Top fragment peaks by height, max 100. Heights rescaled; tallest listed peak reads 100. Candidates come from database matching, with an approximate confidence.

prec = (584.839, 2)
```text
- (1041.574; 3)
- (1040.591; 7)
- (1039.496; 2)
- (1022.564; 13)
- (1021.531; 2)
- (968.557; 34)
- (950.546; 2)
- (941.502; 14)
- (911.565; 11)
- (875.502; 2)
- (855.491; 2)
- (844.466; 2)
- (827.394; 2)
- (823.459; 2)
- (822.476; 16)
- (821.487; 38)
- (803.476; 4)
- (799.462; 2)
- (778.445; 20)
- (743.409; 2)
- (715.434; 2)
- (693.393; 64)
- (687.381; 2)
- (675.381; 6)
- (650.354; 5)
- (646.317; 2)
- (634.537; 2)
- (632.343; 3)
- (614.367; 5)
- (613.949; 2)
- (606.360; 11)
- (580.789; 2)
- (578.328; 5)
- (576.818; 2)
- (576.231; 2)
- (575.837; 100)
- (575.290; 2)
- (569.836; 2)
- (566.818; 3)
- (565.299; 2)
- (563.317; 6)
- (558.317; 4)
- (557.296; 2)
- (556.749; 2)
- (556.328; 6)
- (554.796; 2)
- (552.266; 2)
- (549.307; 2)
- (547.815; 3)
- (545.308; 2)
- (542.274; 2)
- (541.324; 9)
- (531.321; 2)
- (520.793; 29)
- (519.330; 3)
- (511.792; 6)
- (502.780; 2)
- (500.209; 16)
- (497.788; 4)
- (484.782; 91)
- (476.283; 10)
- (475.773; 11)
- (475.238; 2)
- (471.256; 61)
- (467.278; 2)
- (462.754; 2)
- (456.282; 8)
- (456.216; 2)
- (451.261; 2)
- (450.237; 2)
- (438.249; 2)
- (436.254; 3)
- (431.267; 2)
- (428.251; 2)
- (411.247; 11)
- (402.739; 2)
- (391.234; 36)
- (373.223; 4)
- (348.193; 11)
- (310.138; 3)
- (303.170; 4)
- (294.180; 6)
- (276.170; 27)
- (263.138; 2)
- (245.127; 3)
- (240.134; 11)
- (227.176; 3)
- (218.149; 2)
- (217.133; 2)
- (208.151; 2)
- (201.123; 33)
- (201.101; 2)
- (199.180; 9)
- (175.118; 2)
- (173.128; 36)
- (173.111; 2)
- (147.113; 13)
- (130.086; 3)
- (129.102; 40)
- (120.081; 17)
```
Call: SLFKSSKPFK
ID confidence: 99%
PTMs: none
Molecular formula: C56H89N13O14
Share of listed intensity explained: 70%
Residues the ladder does not order: none
Annotation: imm(F) (120.08), y1-H2O+ (129.10), y1-NH3+ (130.09), y1+ (147.11), a2+ (173.13), b2+ (201.12), int. PF-CO (217.13), int. PF (245.13), y2-H2O+ (276.17), y2+ (294.18), b3+ (348.19), y3-H2O+ (373.22), y3+ (391.23), y7++ (411.25), b8++ (438.25), int. FKSS (450.24), y8-H2O++ (475.77), b4+ (476.28), y8++ (484.78), b9-H2O++ (502.78), b9++ (511.79), y4+ (519.33), y9++ (541.32), b5-H2O+ (545.31), b5+ (563.32), precursor-H2O++ (575.84), y5+ (606.36), b6-H2O+ (632.34), b6+ (650.35), y6-H2O+ (675.38), y6+ (693.39), b7+ (778.45), y7-H2O+ (803.48), y7+ (821.49), b8+ (875.50), y8-H2O+ (950.55), y8+ (968.56), b9+ (1022.56)

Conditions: Sample conditions: run type: standard. Spectra were acquired by HCD fragmentation. No biological sample was used; the peptides were synthesised.